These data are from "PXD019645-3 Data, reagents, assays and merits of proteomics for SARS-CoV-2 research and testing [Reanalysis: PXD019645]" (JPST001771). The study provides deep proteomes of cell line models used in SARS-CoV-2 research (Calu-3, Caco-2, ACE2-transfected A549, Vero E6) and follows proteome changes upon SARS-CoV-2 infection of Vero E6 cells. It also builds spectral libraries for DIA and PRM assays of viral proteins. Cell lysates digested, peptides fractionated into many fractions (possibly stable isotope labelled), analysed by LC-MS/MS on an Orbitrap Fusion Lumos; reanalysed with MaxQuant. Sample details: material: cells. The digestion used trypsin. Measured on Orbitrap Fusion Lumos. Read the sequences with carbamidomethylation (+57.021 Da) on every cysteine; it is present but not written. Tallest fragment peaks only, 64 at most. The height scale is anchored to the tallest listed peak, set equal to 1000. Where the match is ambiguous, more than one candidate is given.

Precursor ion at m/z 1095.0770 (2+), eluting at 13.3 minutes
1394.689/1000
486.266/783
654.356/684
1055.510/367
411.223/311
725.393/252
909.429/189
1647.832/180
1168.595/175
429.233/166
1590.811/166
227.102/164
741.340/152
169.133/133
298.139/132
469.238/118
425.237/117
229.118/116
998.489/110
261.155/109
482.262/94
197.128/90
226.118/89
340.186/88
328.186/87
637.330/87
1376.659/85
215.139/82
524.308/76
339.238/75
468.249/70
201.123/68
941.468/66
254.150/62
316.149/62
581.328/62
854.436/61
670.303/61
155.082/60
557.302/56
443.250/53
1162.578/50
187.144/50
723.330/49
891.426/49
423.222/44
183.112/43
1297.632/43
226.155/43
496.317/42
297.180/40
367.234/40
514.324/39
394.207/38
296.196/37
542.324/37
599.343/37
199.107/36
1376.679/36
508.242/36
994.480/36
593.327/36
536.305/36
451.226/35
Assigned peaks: 261.155 -> y(2) +NK | 486.266 -> y(4) +PQ | 557.302 -> y(5) +A | 654.356 -> y(6) +P | 725.393 -> y(7) +A | 854.436 -> y(8) +E | 941.468 -> y(9) +S | 998.489 -> y(10) +G | 1055.510 -> y(11) +G | 1168.595 -> y(12) +I | 1297.632 -> y(13) +E | 1394.689 -> y(14) +P | 1590.811 -> y(16) +PV | 1647.832 -> y(17) +G | 229.118 -> b(2) +LD | 328.186 -> b(3) +V | 429.233 -> b(4) +T | 599.343 -> b(6) +LG | 469.238 -> y(4)-NH3 | 637.330 -> y(6)-NH3 | 1376.679 -> y(14)-H2O | 411.223 -> b(4)-H2O | 524.308 -> b(5)-H2O | 581.328 -> b(6)-H2O | 201.123 -> a(2) | 155.082 -> GP internal | 169.133 -> PV-CO internal | 187.144 -> TL-CO internal | 197.128 -> PV internal | 199.107 -> PE-CO internal | 215.139 -> TL internal | 226.118 -> PQ internal | 227.102 -> PE internal | 254.150 -> GPV internal | 298.139 -> EAP internal | 316.149 -> DVT internal | 340.186 -> PEI internal | 367.234 -> LGPV internal | 394.207 -> PAPQ internal | 423.222 -> PVPE internal | 536.305 -> PVPEI internal | 593.327 -> PVPEIG internal
Proposed peptide: LDVTLGPVPEIGGSEAPAPQNK
Probability: 99%
Could also be: n/a
Modifications: none
Molecular formula: C96H157N25O33
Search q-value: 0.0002
Observed mass: 2188.139 Da
Order not shown by the fragments: L1-D2, P7-V8, P19-Q20, N21-K22